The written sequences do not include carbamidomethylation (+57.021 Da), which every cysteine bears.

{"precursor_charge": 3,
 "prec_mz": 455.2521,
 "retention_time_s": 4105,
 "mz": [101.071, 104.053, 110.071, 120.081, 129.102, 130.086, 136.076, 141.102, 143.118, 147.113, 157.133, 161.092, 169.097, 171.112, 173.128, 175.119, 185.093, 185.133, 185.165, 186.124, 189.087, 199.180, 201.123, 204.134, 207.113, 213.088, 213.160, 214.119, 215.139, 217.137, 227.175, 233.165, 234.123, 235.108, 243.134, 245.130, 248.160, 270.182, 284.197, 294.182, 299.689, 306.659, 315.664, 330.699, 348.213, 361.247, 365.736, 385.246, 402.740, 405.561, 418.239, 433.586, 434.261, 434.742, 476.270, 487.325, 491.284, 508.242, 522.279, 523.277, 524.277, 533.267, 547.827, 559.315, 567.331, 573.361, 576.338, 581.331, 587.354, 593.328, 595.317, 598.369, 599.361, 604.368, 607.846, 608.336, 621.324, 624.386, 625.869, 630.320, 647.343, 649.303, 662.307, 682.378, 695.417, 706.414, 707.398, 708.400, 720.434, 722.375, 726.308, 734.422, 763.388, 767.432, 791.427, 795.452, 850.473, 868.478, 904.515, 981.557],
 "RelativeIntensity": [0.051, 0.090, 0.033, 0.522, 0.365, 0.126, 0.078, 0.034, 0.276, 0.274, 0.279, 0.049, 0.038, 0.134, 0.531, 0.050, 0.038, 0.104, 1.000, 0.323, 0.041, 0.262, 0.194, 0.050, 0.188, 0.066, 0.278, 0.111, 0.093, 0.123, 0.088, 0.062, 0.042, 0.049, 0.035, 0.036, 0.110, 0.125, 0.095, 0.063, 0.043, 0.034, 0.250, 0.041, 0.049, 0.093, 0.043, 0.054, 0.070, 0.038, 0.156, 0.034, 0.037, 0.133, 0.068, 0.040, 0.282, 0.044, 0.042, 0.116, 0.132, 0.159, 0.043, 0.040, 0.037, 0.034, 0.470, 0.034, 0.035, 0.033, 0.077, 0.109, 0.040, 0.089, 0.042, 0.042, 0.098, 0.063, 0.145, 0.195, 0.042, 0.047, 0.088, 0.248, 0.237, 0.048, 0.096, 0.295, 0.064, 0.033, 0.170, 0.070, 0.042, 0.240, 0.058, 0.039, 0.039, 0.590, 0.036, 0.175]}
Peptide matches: {"MIKITFPDGSVR": "99%"}
Modified residues: none
Molecular formula: C61H102N16O17S
Precursor mass error: +1.1 ppm
Precursor neutral mass: 1362.734 Da
What each peak is:
Imm-F: 120.081
y6(2+): 315.664
y6: 630.320
y5: 533.267
y4: 418.239
a2: 217.137
Imm-M: 104.053
b11(2+): 595.317
b6: 734.422
b5(2+): 294.182
y1: 175.119
y11-17(2+): 608.336
y11-18(2+): 607.846
b2: 245.130
b5: 587.354
y6-18(2+): 306.659
Probable second peptide in the scan: LVGLITYKDITK, 3+, precursor 455.28. Ions: y1 147.113, b2 213.160, y2 248.160, b3 270.182, y3 361.247, y4 476.270, y5 604.368, y6 767.432, y7 868.478, y8 981.557

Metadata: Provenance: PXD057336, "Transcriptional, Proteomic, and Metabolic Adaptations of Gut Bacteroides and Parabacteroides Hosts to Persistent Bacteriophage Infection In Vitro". Digestion: trypsin. Spectra were acquired by HCD fragmentation; the instrument was Orbitrap Exploris 480.